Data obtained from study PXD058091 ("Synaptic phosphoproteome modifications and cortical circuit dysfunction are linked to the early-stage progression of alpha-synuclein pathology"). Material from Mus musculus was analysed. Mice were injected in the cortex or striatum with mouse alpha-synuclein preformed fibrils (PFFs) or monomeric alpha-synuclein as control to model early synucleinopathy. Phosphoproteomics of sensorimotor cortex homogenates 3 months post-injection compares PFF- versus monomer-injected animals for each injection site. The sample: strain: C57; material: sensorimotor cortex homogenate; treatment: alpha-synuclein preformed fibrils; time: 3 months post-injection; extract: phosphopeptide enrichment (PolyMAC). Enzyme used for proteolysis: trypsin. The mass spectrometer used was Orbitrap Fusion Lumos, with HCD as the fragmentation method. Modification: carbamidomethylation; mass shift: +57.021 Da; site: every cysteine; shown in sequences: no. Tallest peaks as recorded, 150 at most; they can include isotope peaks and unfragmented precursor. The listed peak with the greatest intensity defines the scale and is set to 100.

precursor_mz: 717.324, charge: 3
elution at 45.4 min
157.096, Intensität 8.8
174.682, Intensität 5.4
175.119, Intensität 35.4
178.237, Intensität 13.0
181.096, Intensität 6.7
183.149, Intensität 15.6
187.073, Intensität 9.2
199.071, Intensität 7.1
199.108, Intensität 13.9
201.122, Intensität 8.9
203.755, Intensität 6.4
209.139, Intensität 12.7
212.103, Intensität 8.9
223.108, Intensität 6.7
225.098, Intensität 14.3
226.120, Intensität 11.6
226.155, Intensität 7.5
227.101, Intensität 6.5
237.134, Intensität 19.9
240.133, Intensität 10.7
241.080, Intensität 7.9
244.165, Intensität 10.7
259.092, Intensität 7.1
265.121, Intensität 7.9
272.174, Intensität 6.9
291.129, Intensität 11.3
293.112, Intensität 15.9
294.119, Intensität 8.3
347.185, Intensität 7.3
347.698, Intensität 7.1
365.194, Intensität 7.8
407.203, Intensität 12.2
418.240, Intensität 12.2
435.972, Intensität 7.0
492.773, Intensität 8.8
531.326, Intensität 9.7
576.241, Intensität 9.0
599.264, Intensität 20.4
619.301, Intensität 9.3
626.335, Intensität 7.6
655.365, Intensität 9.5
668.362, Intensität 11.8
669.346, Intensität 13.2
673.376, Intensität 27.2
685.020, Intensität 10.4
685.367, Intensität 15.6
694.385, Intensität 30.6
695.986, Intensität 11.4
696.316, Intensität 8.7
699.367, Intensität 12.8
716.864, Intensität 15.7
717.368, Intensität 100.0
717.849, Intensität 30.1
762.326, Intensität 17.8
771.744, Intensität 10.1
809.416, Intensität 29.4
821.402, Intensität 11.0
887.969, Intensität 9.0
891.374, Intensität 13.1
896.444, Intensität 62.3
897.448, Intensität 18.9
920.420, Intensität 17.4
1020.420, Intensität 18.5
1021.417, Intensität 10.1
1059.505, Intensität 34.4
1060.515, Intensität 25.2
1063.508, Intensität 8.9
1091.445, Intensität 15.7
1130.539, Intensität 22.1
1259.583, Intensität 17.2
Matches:
- HVQSM[Oxidation]YEEAYSDYLKDR (confidence 0.99)
Modifications: oxidation on M5; Formula: C93H136N24O33S; Share of listed intensity explained: 49%; Bond coverage: 13 of 16; Order not shown by the fragments: H1-V2, S4-M5, K15-D16
Ions assigned:
- 175.119: y1
- 209.139: a2
- 237.134: b2
- 241.080: int EE-H2O
- 259.092: int EE
- 265.121: int YE-CO
- 291.129: b5-H2O²⁺
- 293.112: int YE
- 347.185: b3-H2O
- 347.698: y5²⁺
- 365.194: b3
- 418.240: y3
- 531.326: y4
- 599.264: b5
- 694.385: y5
- 695.986: precursor-CH4SO³⁺
- 696.316: precursor-CH4SO³⁺ M+1
- 762.326: b6
- 809.416: y6
- 891.374: b7
- 896.444: y7
- 897.448: y7 M+1
- 1020.420: b8
- 1021.417: b8 M+1
- 1059.505: y8
- 1060.515: y8 M+1
- 1091.445: b9
- 1130.539: y9
- 1259.583: y10